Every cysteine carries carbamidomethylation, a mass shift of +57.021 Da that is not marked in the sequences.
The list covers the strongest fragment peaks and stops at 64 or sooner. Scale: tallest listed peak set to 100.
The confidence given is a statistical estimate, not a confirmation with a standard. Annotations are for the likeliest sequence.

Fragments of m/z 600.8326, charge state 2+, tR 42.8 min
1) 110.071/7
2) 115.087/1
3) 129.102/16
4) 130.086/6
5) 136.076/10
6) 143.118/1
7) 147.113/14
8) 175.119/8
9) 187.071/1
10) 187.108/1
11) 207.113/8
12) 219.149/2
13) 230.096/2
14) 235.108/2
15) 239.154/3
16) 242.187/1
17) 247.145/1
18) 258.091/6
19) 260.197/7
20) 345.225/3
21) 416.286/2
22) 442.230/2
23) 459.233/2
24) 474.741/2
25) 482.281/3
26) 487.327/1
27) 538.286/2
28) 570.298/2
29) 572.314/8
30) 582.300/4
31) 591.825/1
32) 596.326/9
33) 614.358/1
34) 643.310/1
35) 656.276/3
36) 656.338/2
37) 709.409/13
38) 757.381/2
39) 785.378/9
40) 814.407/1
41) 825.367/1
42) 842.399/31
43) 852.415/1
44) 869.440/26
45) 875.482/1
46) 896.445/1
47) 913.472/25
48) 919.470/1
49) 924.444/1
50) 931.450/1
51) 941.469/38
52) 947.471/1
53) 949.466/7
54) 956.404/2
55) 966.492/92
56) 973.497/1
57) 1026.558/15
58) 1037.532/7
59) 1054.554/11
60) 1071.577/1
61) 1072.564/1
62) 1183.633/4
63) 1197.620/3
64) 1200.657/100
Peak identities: y1-H2O 129.102, y1-NH3 130.086, y1 147.113, y2-H2O 242.187, y2 260.197, y4 416.286, precursor-H2O^2+ 591.825, b6 656.338, a7 757.381, b7 785.378, a8 814.407, b8-NH3 825.367, b8 842.399, a9 913.472, b9-NH3 924.444, b9 941.469, a10 1026.558, b10-NH3 1037.532, b10 1054.554, precursor 1200.657
Possible identities: {"RLEAEGEGVIK": "99%"}
Mods: none
Explained intensity: 53%
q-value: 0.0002
Neutral mass: 1199.651 Da
Peptide ends: one end was not made by the enzyme

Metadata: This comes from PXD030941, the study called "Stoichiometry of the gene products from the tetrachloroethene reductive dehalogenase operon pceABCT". Cleaved with trypsin. Analysis was carried out on Orbitrap Exploris 480.